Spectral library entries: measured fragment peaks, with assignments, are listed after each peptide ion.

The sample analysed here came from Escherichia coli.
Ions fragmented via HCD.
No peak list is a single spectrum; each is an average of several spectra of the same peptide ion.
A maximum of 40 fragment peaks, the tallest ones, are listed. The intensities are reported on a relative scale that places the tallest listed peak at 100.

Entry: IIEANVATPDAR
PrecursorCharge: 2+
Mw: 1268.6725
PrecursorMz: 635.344
masses: [129.103,130.087,136.076,147.113,155.082,175.119,183.077,199.181,207.113,215.139,227.176,235.108,243.134,246.156,297.120,310.177,314.172,315.131,356.219,368.194,414.198,427.256,441.210,458.238,524.274,527.284,559.284,564.274,612.309,630.321,664.344,729.390,763.415,826.410,843.433,914.470,934.467,1025.502,1026.490,1043.512]
heights: [25,8,55,14,6,23,6,100,57,9,50,41,12,96,13,10,7,13,19,7,6,6,16,26,7,6,27,37,7,96,39,32,26,6,46,46,27,10,11,72]
ion: [null,null,null,null,null,"y1",null,"a2",null,"IE-CO internal","b2",null,"IE internal","y2","EAN-H2O internal",null,"IEA internal","EAN internal","b3",null,"EANV internal","b4","y4-NH3","y4","b5-NH3",null,"y5",null,"y6-H2O","y6",null,"y7",null,"y8-NH3","y8","y9",null,"y10-H2O","y10-NH3","y10"]
P(correct): 0.99

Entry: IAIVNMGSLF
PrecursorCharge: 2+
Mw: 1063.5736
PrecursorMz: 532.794
masses: [103.054,104.053,120.081,131.049,149.060,157.133,166.086,173.128,185.128,201.123,213.160,214.118,218.096,240.134,246.090,253.190,258.091,276.101,279.170,284.197,298.212,303.112,327.202,367.234,372.133,390.145,397.280,398.239,412.255,416.197,430.210,466.303,485.218,494.298,511.324,529.280,557.235,642.360,655.320,670.321]
heights: [2,8,100,2,2,11,83,5,26,4,2,6,3,6,8,4,3,3,13,2,17,2,6,5,6,2,4,5,1,2,2,4,2,5,7,4,3,3,2,3]
ion: [null,"Imm-M","Imm-F",null,null,"a2","y1","SL-CO internal","b2","SL internal","IV internal","VN internal","NM-CO internal",null,"NM internal",null,"MGS-H2O internal","MGS internal","y2","AIV internal","b3","NMG internal","IVN internal",null,null,"NMGS internal","b4","AIVN internal",null,null,null,null,null,"b5-NH3","b5",null,null,"b6",null,null]
P(correct): 0.99